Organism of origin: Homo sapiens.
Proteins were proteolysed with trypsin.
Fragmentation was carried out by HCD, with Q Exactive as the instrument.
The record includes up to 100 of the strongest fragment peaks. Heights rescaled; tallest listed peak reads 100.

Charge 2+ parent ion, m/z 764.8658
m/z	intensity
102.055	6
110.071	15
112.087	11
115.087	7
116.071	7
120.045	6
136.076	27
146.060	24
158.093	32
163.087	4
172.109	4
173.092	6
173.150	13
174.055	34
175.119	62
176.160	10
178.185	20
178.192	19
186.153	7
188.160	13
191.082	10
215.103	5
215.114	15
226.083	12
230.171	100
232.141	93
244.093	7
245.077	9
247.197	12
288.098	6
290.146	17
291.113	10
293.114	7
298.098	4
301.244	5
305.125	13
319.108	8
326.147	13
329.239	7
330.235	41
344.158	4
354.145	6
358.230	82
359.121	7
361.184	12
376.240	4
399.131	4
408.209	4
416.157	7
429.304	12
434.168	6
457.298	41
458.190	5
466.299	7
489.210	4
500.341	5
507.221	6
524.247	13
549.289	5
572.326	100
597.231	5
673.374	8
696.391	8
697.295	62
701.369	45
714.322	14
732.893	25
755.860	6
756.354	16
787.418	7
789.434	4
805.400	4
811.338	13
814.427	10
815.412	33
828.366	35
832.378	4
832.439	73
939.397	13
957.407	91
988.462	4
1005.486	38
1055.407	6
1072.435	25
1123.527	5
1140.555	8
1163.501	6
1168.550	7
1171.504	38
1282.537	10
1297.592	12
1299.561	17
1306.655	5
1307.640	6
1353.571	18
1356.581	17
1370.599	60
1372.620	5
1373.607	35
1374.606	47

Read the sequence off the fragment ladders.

The uncharged mass of the precursor at m/z 764.8658 (2+) is 1527.717 Da.

y ladder from the C-terminus, baseline water + proton = 19.018:
y1 175.119: +156.101 = R
y2 232.141: +57.022 = G
y3 361.184: +129.043 = E
y4 524.247: +163.063 = Y
y5 714.322: +190.075 = W(+3.99)
y6 828.366: +114.044 = N
y7 957.407: +129.041 = E
y8 1072.435: +115.028 = D
y9 1171.504: +99.069 = V
MH+ minus the last y ion: 357.22 = Q with the terminal +229.16

The b series goes from the N-terminus, and its starting value is a proton (1.007):
b1 358.230: +357.223 = Q with the terminal +229.16
b2 457.298: +99.068 = V
b3 572.326: +115.028 = D
b4 701.369: +129.043 = E
b5 815.412: +114.043 = N
b6 1005.486: +190.074 = W(+3.99)
b7 1168.550: +163.064 = Y
b8 1297.592: +129.042 = E
Remaining mass between the last b ion and MH+ - H2O: 213.12 = a mass that would fit G + R, or N + V

The peptide matched here is [TMT6plex]-QVDENW[Trp->Kynurenin]YEGR; its mass is calculated as 1527.716 Da.

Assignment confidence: probable
Labelled peaks: 102.055: Imm-E | 112.087: Imm-R-NH3 | 136.076: Imm-Y | 158.093: y1-NH3 | 175.119: y1 | 215.103: internal VD | 215.114: y2-NH3 | 226.083: internal EN-H2O | 230.171: tag ion | 232.141: y2 | 244.093: internal EN | 245.077: internal DE | 293.114: internal YE | 305.125: internal NW[Trp->Kynurenin] | 330.235: a1 | 344.158: y3-NH3 | 354.145: internal W[Trp->Kynurenin]Y | 358.230: b1 | 359.121: internal DEN | 361.184: y3 | 416.157: internal ENW[Trp->Kynurenin]-H2O | 429.304: a2 | 434.168: internal ENW[Trp->Kynurenin] | 457.298: b2 | 458.190: internal VDEN | 507.221: y4-NH3 | 524.247: y4 | 572.326: b3 | 597.231: internal ENW[Trp->Kynurenin]Y | 673.374: a4 | 697.295: y5-NH3 | 701.369: b4 | 714.322: y5 | 755.860: p-H2O++ | 756.354: p-NH3++ | 787.418: a5 | 811.338: y6-NH3 | 815.412: b5 | 828.366: y6 | 939.397: y7-H2O | 957.407: y7 | 988.462: b6-NH3 | 1005.486: b6 | 1055.407: y8-NH3 | 1072.435: y8 | 1140.555: a7 | 1168.550: b7 | 1171.504: y9 | 1297.592: b8